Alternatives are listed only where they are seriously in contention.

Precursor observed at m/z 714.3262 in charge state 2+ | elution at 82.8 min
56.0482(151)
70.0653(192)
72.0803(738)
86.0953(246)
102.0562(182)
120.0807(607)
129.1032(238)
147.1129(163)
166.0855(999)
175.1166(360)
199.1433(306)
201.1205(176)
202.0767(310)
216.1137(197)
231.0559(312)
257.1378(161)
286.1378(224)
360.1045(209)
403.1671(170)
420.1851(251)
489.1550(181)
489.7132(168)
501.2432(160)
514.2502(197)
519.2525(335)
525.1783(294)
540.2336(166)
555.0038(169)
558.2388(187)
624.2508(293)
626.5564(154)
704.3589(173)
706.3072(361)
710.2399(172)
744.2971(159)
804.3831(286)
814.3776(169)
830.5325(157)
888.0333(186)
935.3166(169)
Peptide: SNFAVGEVVEDDF
Certainty: 0.90
Mods: none | Elemental formula: C63H90N14O24 | Precursor mass error: +8.8 ppm | Intensity explained: 46% | Backbone bonds with an ion: 5 of 12 | Source protein: Deoxyribonuclease (HFX_0728, I3R2J1) | Position in protein: 122-134 | Precursor neutral mass: 1426.638 Da
Fragment ions: 72.0803 is imm(V), 120.0807 is imm(F), 166.0855 is y1+, 199.1433 is int(VV), 286.1378 is int(VGE), 360.1045 is int(EDD), 420.1851 is b4+, 501.2432 is b5-H2O+, 519.2525 is b5+, 525.1783 is y4+, 624.2508 is y5+, 804.3831 is b8+

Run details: Taxonomy: Haloferax mediterranei ATCC 33500. Protein digestion was performed with trypsin. Fragmentation by CID.